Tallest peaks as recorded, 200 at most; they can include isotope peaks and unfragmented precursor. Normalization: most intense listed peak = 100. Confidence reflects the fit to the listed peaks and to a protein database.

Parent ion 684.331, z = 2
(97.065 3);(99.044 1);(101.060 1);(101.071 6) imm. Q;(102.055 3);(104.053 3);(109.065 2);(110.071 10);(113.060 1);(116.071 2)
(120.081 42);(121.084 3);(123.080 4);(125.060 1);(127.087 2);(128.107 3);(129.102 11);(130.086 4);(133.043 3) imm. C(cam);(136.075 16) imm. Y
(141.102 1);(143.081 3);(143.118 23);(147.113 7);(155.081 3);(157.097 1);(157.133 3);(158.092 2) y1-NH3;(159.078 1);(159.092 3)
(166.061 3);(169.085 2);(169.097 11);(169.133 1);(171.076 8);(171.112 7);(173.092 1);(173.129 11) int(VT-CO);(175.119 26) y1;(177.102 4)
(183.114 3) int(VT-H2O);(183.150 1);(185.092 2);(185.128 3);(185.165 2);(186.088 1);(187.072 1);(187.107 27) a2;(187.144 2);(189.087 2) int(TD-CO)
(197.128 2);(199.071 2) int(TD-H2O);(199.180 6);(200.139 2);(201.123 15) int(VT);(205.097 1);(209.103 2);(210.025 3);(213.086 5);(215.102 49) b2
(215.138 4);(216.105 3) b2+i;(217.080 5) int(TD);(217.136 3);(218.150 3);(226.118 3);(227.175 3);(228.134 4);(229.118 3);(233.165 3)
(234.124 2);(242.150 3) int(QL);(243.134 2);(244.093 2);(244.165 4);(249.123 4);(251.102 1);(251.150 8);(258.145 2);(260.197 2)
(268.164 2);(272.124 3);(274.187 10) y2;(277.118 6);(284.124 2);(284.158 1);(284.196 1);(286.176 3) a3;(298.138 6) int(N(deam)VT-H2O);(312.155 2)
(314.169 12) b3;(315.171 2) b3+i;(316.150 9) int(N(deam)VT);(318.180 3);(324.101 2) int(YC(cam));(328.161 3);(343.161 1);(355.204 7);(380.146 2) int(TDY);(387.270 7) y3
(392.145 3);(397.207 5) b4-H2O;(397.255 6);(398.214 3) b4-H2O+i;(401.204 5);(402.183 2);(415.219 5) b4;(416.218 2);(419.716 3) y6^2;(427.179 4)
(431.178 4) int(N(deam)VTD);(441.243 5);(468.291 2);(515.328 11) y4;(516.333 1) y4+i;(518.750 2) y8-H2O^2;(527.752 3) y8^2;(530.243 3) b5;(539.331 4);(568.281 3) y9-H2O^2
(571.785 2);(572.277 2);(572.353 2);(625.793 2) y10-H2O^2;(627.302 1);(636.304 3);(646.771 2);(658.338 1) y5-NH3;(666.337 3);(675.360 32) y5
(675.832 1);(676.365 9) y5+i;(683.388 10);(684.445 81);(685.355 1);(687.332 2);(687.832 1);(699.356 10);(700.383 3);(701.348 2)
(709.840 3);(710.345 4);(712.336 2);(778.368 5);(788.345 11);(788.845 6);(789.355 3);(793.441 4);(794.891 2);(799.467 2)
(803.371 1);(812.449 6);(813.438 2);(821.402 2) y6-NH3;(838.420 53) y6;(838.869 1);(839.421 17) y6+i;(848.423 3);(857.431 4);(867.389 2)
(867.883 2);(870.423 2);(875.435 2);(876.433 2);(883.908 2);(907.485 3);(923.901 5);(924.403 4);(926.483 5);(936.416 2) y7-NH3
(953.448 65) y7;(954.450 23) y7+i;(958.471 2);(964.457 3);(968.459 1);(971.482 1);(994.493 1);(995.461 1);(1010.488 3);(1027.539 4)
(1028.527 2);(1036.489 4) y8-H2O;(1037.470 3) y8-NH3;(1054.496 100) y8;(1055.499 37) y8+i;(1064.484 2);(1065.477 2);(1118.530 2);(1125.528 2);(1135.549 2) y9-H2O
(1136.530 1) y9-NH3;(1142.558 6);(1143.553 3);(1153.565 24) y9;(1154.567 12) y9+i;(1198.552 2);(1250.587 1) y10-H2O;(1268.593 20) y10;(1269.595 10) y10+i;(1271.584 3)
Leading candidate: VN(deam)VTDYC(cam)QLVR
Posterior probability: 0.99
Alternative assignments: nothing close
Modifications: deamidation on N2 and carbamidomethylation on C7; Monoisotopic mass: 1366.6551 Da; Organism: Homo sapiens

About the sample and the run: Source organism: Homo sapiens. The method of fragmentation was HCD.